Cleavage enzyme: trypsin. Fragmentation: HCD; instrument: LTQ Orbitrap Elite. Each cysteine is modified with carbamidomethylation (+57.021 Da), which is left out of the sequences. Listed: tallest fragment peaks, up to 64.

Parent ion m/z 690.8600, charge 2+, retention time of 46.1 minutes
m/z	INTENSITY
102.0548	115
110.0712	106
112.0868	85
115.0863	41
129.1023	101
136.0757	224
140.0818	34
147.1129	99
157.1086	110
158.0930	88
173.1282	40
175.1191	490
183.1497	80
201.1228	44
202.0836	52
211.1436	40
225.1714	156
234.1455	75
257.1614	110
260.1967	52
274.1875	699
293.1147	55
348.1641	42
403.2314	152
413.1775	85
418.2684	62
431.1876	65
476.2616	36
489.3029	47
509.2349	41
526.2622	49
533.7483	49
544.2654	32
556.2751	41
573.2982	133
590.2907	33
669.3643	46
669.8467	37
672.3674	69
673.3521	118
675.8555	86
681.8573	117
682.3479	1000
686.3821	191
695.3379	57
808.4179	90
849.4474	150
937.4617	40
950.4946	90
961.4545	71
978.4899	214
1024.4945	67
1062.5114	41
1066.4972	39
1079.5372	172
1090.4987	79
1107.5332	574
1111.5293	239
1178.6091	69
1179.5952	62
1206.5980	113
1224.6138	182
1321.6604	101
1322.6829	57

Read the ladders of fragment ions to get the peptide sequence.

Precursor (2+) at m/z 690.8600: neutral mass 1379.705 Da.

In the y series, reading runs from the C-terminus and begins at water plus a proton (19.018):
y1 175.1191: +156.1013 = R
y2 274.1875: +99.0684 = V
y3 403.2314: +129.0439 = E
y5 695.3379: +292.1065 = possibly E + Y
y6 808.4179: +113.0800 = L/I
y7 937.4617: +129.0438 = E
y8 1024.4945: +87.0328 = S
y9 1111.5293: +87.0348 = S
y10 1224.6138: +113.0845 = L/I
Intact peptide (MH+) less the final y ion: 156.10 = R

Here is the b series, read from the N-terminus and starting from a proton (1.007):
b? 573.2982: +572.2909 = a gap, not read here
b? 686.3821: +113.0839 = L/I
b? 849.4474: +163.0653 = Y
b? 978.4899: +129.0425 = E
b? 1107.5332: +129.0433 = E
b? 1206.5980: +99.0648 = V
(MH+ - H2O) less the final b ion: 156.10 = R

Matched to RISSEIYEEVR, 1379.704 Da calc. The mass differences alone cannot distinguish L from I.

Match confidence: 0.99
Fragment ions: 102.0548 Imm-E | 112.0868 Imm-R-17 | 136.0757 Imm-Y | 157.1086 y1-18 | 158.0930 y1-17 | 173.1282 internal IS-28 | 175.1191 y1 | 201.1228 internal IS | 257.1614 y2-17 | 274.1875 y2 | 293.1147 internal YE | 403.2314 y3 | 573.2982 b5 | 669.3643 b6-17 | 681.8573 precursor-18(2+) | 682.3479 precursor-17(2+) | 686.3821 b6 | 695.3379 y5 | 808.4179 y6 | 849.4474 b7 | 937.4617 y7 | 950.4946 a8 | 961.4545 b8-17 | 978.4899 b8 | 1024.4945 y8 | 1079.5372 a9 | 1090.4987 b9-17 | 1107.5332 b9 | 1111.5293 y9 | 1178.6091 a10 | 1206.5980 b10 | 1224.6138 y10